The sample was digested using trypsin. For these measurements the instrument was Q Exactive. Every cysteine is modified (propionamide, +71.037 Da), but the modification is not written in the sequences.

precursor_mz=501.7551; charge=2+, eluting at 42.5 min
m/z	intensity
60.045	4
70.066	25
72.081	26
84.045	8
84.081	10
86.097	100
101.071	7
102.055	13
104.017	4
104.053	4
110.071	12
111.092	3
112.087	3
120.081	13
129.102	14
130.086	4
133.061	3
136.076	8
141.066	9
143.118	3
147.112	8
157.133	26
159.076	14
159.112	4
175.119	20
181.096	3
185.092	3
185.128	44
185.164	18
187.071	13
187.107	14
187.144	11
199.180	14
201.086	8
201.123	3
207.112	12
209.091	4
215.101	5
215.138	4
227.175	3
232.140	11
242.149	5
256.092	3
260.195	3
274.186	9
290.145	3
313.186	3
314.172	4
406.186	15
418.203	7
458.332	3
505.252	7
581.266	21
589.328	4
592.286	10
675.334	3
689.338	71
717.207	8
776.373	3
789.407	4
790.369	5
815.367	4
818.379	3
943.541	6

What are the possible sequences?
IAEPSVCGR 0.99

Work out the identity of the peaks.
175.119 y1 | 232.140 y2 | 406.186 y3 | 505.252 y4 | 592.286 y5 | 689.338 y6 | 818.379 y7 | 185.128 b2 | 314.172 b3 | 157.133 a2 | 159.112 internal SV-CO | 185.092 internal PS | 187.107 internal SV | 201.086 internal AE | 60.045 imm. S | 70.066 imm. P | 72.081 imm. V | 84.045 imm. E-H2O | 86.097 imm. L/I | 102.055 imm. E | 112.087 imm. R-NH3